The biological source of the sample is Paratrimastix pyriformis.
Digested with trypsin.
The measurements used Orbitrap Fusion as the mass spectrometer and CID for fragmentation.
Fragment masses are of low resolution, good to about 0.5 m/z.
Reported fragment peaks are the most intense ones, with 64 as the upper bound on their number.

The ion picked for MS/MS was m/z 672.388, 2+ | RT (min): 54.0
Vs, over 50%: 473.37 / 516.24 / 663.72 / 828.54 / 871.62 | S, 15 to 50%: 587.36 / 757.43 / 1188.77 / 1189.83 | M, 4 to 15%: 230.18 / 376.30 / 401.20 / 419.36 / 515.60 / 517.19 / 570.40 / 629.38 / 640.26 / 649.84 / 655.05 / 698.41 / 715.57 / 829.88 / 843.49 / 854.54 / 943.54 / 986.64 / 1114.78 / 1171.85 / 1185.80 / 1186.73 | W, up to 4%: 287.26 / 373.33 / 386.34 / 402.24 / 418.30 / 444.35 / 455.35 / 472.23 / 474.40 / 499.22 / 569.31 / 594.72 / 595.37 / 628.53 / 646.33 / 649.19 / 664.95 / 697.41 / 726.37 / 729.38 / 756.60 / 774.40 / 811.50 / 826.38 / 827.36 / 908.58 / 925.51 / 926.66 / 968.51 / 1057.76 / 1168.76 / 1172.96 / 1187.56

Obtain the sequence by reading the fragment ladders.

Precursor record: m/z 672.388 | charge 2+ | neutral mass 1342.761 Da.

Reading from the C-terminal end, the y series starts at water plus a proton (19.018):
y1 376.30: +357.28 = K(+229.16)
y2 473.37: +97.07 = P
y3 587.36: +113.99 = N
y4 715.57: +128.21 = Q
y5 828.54: +112.97 = L/I
y6 943.54: +115.00 = D
From the final y ion to the full peptide (MH+): 400.23 = possibly G + N, after taking off the terminal +229.16

Stepping through the b ions from the N-terminus, beginning from a proton (1.007):
b1 287.26: +286.25 = G with the terminal +229.16
b2 401.20: +113.94 = N
b3 516.24: +115.04 = D
b4 629.38: +113.14 = L/I
b5 757.43: +128.05 = Q
b6 871.62: +114.19 = N
b7 968.51: +96.89 = P
Step from the last b ion to MH+ less water: 357.25 = K(+229.16)

For the matched peptide, [TMT6plex]-GNDLQNPK[TMT6plex], the calculated mass is 1342.761 Da. Note that the steps do not separate L from I.

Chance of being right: 0.99
Peak annotations: 376.30 is y(1)+; 473.37 is y(2)+; 587.36 is y(3)+; 715.57 is y(4)+; 828.54 is y(5)+; 943.54 is y(6)+; 287.26 is b(1)+; 401.20 is b(2)+; 516.24 is b(3)+; 629.38 is b(4)+; 757.43 is b(5)+; 871.62 is b(6)+; 968.51 is b(7)+; 455.35 is y(2)-H2O+; 569.31 is y(3)-H2O+; 570.40 is y(3)-NH3+; 697.41 is y(4)-H2O+; 698.41 is y(4)-NH3+; 925.51 is y(6)-H2O+; 499.22 is b(3)-NH3+; 854.54 is b(6)-NH3+; 373.33 is a(2)+; 843.49 is a(6)+; 663.72 is p-H2O++; 402.24 is b(2)+ M+1; 474.40 is y(2)+ M+1; 517.19 is b(3)+ M+1; 926.66 is y(6)-H2O+ M+1